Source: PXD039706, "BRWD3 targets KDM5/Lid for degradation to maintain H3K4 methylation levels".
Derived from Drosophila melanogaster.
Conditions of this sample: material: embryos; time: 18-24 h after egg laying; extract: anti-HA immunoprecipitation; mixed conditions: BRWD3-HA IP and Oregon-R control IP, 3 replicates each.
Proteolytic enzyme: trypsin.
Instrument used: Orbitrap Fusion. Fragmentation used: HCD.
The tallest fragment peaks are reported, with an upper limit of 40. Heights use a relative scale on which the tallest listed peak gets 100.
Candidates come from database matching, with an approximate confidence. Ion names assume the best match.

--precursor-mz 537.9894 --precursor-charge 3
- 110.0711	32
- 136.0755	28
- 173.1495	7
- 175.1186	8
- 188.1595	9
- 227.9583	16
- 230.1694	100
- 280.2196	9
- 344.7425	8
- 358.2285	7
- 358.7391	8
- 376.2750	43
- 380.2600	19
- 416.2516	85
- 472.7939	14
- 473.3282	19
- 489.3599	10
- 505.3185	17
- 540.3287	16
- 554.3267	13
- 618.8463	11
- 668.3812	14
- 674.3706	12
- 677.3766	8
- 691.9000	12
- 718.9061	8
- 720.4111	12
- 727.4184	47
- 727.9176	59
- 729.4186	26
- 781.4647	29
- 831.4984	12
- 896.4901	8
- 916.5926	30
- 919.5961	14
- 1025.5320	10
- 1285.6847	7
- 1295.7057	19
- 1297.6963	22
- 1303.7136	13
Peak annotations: 230.1694 = intact tag; 416.2516 = b3^2; 376.2750 = y1; 781.4647 = y4; 136.0755 = immonium Y; 505.3185 = y2; 668.3812 = y3; 472.7939 = b4^2; 554.3267 = b5^2; 831.4984 = b3; 618.8463 = b6^2; 1025.5320 = y6; 358.7391 = b2^2; 896.4901 = y5
Top candidate: [TMT6plex]-K[TMT6plex]EDLYEK[TMT6plex] (99%)
Modifications: a TMT 6/10/11-plex tag on the N-terminus, a TMT 6/10/11-plex tag on K1 and a TMT 6/10/11-plex tag on K7 | Molecular formula: C65[13C]12H125N12[15N]3O21 | Error: -1.5 ppm | Intensity explained: 47% | Cleavages seen: 6 of 6 | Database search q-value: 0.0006 | Protein match: Eukaryotic translation elongation factor 2 (eEF2, P13060)